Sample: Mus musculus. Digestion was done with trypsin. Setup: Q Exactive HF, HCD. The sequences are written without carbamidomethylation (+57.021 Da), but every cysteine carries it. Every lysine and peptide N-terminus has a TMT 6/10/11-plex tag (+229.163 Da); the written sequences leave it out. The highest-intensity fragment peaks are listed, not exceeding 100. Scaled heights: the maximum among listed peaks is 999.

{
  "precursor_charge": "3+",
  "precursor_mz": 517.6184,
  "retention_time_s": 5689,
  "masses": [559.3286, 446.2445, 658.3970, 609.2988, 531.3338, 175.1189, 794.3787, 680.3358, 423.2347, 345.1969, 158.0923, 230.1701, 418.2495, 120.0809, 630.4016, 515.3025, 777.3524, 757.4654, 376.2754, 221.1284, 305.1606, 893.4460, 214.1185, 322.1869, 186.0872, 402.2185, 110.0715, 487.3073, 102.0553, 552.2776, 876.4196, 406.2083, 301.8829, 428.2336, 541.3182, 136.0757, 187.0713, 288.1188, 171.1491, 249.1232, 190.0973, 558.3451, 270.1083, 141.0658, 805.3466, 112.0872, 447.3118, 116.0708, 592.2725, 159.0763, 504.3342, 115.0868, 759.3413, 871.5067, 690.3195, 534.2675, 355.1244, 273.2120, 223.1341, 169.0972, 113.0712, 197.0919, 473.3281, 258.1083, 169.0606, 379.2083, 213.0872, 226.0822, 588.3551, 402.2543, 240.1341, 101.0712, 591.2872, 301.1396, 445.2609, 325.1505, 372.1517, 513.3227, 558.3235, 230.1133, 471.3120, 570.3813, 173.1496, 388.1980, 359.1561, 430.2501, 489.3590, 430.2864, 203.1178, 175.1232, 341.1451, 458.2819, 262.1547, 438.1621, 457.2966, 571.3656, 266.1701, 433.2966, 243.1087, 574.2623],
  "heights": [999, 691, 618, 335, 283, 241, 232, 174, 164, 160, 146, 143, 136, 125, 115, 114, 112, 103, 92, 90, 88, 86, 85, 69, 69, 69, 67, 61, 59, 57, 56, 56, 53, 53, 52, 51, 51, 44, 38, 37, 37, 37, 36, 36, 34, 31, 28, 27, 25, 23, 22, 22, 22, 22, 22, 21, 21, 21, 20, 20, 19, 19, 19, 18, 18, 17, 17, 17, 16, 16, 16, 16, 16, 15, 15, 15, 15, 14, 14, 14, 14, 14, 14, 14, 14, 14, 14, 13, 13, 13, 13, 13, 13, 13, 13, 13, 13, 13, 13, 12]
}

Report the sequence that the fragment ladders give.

Precursor at m/z 517.6184 and 3+, hence neutral mass 1549.833 Da.

y series from the C-terminal end, starting value H2O + H+ (19.018):
y1 175.1189: +156.1011 = R
y2 322.1869: +147.0680 = F
y3 423.2347: +101.0478 = T
y4 552.2776: +129.0429 = E
y5 609.2988: +57.0212 = G
y6 680.3358: +71.0370 = A
y7 794.3787: +114.0429 = N
y8 893.4460: +99.0673 = V
Whole peptide (MH+) minus the last y ion: 657.39 = a gap that this step does not resolve

We read the b series from the N-terminus, starting from a proton (1.007):
b1 345.1969: +344.1896 = D with the terminal +229.16
b2 446.2445: +101.0476 = T
b3 559.3286: +113.0841 = L/I
b4 658.3970: +99.0684 = V
b5 757.4654: +99.0684 = V
b6 871.5067: +114.0413 = N

The matching peptide is DTIVVNAGETFR; 1549.830 Da is its calculated mass. The steps do not tell L from I, so the letters chosen there are not shown by the ladders.

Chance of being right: 0.99
Identified fragments:
102.0553  imm E
112.0872  imm R-NH3
120.0809  imm F
158.0923  y1-NH3
159.0763  int(GE-CO)
169.0606  int(GE-H2O)
175.1189  y1
186.0872  int(NA)
187.0713  int(GE)
203.1178  y3-H2O++
214.1185  int(VN)
221.1284  int(TF-CO)
230.1701  whole tag
243.1087  int(NAG)
249.1232  int(TF)
258.1083  int(AGE)
270.1083  int(GET-H2O)
288.1188  int(GET)
305.1606  y2-NH3
322.1869  y2
345.1969  b1
359.1561  int(AGET)
372.1517  int(NAGE)
406.2083  y3-NH3
418.2495  a2
423.2347  y3
428.2336  b2-H2O
446.2445  b2
531.3338  a3
534.2675  y4-H2O
541.3182  b3-H2O
552.2776  y4
559.3286  b3
591.2872  y5-H2O
592.2725  y5-NH3
609.2988  y5
630.4016  a4
658.3970  b4
680.3358  y6
757.4654  b5
777.3524  y7-NH3
794.3787  y7
871.5067  b6
876.4196  y8-NH3
893.4460  y8